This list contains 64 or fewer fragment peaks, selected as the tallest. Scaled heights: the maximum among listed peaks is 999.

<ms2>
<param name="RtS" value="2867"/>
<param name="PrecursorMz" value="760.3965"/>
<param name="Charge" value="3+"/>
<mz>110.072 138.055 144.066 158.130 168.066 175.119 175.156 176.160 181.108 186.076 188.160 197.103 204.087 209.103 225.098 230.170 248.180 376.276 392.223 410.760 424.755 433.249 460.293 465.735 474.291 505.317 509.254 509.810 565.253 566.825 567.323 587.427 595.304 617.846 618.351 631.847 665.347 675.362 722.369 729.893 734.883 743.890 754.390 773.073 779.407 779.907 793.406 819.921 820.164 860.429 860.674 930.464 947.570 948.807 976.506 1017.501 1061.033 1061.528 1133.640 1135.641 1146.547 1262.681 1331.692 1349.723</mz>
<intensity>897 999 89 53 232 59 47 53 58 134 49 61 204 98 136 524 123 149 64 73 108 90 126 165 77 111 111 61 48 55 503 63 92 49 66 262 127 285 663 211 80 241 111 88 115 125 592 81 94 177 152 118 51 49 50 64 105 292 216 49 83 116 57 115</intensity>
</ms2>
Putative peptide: (+229.16)-K(+229.16)TC(+57.02)VADESHAGC(+57.02)EK(+229.16) (high, 99%)
Modifications: a TMT 6/10/11-plex tag on the N-terminus, a TMT 6/10/11-plex tag on K1, carbamidomethylation on C3, carbamidomethylation on C12 and a TMT 6/10/11-plex tag on K14 | Molecular formula: C86[13C]12H162N23[15N]3O31S2 | Calculated monoisotopic mass: 2278.1654 Da | Precursor mass error: +1.0 ppm | Share of listed intensity explained: 62% | Backbone bonds with an ion: 12 of 13 | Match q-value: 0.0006 | Source protein: Albumin (ALB, P02769) | Species: Bos taurus | Observed mass: 2278.168 Da | Order not fixed by the main ion series: T2-C3
Ion assignments:
imm. H 110.072
y4 722.369
y5 793.406
tag ion 230.170
b6^2 567.323
b8^2 675.362
b7^2 631.847
b9^2 743.890
b6 1133.640
y6^2 465.735
y1 376.276
internal-SH 225.098
y3 665.347
b10^2 isotope 779.907
y6 930.464
b7 1262.681
b10^2 779.407
b8 1349.723
p-H2O^3 754.390
y7^2 509.254
y2 505.317
b3^2 424.755
internal-HA 209.103
y8 1146.547
b9-H2O^2 734.883
b4^2 474.291
y7 1017.501
b1 587.427
b5^2 509.810
internal-SH-CO 197.103
internal-HA-CO 181.108
b8-H2O 1331.692
b4 947.570
y8-NH3^2 565.253

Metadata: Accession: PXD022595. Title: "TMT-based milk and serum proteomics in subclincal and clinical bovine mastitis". The sample was sourced from Bos taurus. Recorded for this sample: material: serum. Digest: trypsin. Note that the instrument was Q Exactive.